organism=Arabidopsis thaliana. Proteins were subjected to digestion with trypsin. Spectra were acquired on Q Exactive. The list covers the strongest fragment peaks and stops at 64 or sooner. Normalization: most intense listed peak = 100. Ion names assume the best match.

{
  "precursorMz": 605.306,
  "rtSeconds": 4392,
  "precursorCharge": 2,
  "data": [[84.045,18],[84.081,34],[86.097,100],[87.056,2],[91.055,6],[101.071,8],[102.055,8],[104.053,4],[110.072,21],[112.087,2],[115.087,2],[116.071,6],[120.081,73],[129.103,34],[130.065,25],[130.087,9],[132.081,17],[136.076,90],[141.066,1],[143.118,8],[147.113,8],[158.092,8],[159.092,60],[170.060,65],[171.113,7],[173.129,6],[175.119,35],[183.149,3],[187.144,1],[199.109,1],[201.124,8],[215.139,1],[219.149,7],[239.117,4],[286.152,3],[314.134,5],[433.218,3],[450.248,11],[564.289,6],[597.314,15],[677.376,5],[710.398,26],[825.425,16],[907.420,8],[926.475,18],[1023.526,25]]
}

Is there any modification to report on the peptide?
The answer is no.

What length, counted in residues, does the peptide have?
9 residues.

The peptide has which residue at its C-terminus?
R, arginine.

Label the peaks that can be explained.
- 84.045: immonium Q-NH3
- 86.097: immonium L/I
- 101.071: immonium Q
- 112.087: immonium R-NH3
- 120.081: immonium F
- 158.092: y1-NH3+
- 159.092: immonium W
- 171.113: internal PT-CO
- 175.119: y1+
- 199.109: internal PT
- 286.152: y2-NH3+
- 314.134: internal PTD
- 433.218: y3-NH3+
- 450.248: y3+
- 597.314: y4+
- 710.398: y5+
- 825.425: y6+
- 926.475: y7+
- 1023.526: y8+

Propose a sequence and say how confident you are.
WPTDLFFQR - very high

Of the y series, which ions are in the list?
y1, y3, y4, y5, y6, y7 and y8.

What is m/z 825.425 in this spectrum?
Assignment for m/z 825.425: y6+, i.e. the last 6 residues (DLFFQR), charge 1+.

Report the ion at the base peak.
m/z 86.097 is assigned as immonium L/I, that is, the immonium ion of leucine or isoleucine.

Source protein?
Ubiquinol oxidase 1a, mitochondrial (AOX1A, Q39219), residues 165 to 173; number of other genes with the same peptide: 8.